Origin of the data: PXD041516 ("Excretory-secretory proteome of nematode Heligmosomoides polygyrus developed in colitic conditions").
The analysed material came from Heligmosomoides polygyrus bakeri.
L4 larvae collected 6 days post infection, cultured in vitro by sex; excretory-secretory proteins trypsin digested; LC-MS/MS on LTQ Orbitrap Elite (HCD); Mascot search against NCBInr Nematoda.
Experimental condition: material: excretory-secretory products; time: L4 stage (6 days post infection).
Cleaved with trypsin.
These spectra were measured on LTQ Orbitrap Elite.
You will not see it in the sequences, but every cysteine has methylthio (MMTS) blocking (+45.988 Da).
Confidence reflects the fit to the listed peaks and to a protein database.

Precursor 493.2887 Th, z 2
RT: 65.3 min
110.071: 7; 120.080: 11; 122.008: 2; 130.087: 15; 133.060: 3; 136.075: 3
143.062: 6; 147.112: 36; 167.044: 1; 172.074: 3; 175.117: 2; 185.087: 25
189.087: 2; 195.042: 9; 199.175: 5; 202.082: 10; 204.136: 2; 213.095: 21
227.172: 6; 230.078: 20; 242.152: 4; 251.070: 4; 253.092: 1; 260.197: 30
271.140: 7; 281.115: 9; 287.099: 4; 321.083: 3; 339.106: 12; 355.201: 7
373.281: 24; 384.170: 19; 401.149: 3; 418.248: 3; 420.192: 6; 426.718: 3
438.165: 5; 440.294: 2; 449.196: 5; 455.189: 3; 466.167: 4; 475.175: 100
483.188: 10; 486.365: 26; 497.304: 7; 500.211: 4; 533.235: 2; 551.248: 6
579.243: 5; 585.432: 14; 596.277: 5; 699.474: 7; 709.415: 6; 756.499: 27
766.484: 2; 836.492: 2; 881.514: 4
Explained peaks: 147.112 y1; 260.197 y2; 373.281 y3; 486.365 y4; 585.432 y5; 699.474 y6; 756.499 y7; 230.078 b2; 287.099 b3; 500.211 b5; 130.087 y1-NH3; 483.188 b5-NH3; 202.082 a2; 271.140 internal-GNV
Peptide matches:
  DNGNVIIIK 99%
Modifications: none; Elemental formula: C43H76N12O14; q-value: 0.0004; From protein: Ig-like domain-containing protein (HPBE_LOCUS5172, A0A3P8AV95); Residues: 113-121; Protein's organism: Heligmosomoides polygyrus; Neutral mass: 984.563 Da; Residues whose order the peaks leave open: D1-N2